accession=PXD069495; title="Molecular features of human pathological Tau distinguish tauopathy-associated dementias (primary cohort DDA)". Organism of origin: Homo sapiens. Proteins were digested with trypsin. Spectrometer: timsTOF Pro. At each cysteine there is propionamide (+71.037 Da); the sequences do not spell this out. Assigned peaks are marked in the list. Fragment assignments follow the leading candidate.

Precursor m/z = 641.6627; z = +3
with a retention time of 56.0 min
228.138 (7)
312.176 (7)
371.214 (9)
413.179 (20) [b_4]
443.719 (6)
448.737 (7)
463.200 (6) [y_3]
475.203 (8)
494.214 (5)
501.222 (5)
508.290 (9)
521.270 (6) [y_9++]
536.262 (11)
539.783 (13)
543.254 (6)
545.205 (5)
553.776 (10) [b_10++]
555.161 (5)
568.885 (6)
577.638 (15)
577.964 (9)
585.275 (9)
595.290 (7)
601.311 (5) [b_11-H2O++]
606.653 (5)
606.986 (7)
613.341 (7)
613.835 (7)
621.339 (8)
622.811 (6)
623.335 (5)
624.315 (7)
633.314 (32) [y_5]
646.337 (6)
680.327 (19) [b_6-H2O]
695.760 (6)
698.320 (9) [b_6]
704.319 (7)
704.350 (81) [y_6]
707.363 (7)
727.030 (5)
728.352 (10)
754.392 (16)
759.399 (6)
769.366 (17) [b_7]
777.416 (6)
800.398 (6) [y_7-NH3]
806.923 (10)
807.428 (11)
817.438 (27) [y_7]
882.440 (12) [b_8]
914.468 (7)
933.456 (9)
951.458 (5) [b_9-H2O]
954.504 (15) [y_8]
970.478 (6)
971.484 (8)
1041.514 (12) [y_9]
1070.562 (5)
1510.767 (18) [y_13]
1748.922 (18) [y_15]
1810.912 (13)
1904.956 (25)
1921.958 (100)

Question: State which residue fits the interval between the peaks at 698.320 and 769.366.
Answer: Measured gap 71.046 versus residue mass 71.037: a match to alanine (A).

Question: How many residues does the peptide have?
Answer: 17 residues.

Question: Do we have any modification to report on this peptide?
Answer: No, there is none to report.

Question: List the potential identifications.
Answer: SSHTWVALSHIAGLCNR
Estimated confidence: confident
Alternatives: none found